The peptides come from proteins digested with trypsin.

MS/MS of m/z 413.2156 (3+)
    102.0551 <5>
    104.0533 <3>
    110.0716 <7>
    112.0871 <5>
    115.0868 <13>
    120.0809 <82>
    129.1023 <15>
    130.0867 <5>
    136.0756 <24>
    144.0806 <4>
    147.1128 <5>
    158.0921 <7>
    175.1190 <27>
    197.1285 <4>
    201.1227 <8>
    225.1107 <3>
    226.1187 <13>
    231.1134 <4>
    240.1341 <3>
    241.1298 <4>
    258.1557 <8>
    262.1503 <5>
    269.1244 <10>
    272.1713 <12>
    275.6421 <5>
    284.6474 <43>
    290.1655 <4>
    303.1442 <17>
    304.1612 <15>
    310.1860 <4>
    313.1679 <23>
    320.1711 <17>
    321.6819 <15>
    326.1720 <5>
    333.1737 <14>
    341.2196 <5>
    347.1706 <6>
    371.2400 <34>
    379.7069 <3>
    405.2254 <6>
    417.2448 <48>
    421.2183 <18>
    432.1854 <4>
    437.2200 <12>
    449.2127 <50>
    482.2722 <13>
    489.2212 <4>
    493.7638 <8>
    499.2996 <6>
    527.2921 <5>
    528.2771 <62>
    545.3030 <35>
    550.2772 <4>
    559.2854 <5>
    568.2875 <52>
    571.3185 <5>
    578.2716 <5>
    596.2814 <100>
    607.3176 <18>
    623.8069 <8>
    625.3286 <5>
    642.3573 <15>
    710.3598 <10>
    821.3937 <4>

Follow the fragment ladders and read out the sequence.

Precursor m/z = 413.2156, charge = 3+, neutral mass = 1236.625 Da.

y ladder from the C-terminus, baseline water + proton = 19.018:
y1 175.1190: +156.1012 = R
y2 304.1612: +129.0422 = perhaps E
y3 417.2448: +113.0836 = L/I
y4 545.3030: +128.0582 = Q
y5 642.3573: +97.0543 = P
MH+ - last y ion: 595.27 = an unread stretch

With a proton (1.007) as the starting point, the b ladder from the N-terminus reads:
b2 320.1711: +319.1638 = tentatively R + Y, order unknown
b3 449.2127: +129.0416 = E
b4 596.2814: +147.0687 = F
b6 821.3937: +225.1123 = tentatively P + Q, order unknown
From the end of the b ladder to the whole peptide (MH+, less water): 398.23 = an unread stretch

Sequence with mass gaps: [319.1638 Da]EFPQL[129.0422 Da]R. Each L may be isoleucine.

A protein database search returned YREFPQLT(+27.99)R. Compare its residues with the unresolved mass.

319.1638 = YR (calculated 319.164)
129.0422 = T(+27.99) (calculated 129.043)
The peptide's calculated mass is 1236.625 Da.

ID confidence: 90%
Fragment ions:
  102.06 immonium E
  112.09 immonium R-NH3
  120.08 immonium F
  136.08 immonium Y
  158.09 y(1)-NH3+
  175.12 y(1)+
  225.11 b(3)++
  226.12 PQ internal
  303.14 b(2)-NH3+
  304.16 y(2)+
  313.17 y(5)-NH3++
  320.17 b(2)+
  321.68 y(5)++
  347.17 b(5)++
  417.24 y(3)+
  421.22 a(3)+
  432.19 b(3)-NH3+
  449.21 b(3)+
  527.29 y(4)-H2O+
  528.28 y(4)-NH3+
  545.30 y(4)+
  568.29 a(4)+
  578.27 b(4)-H2O+
  596.28 b(4)+
  625.33 y(5)-NH3+
  642.36 y(5)+
  821.39 b(6)+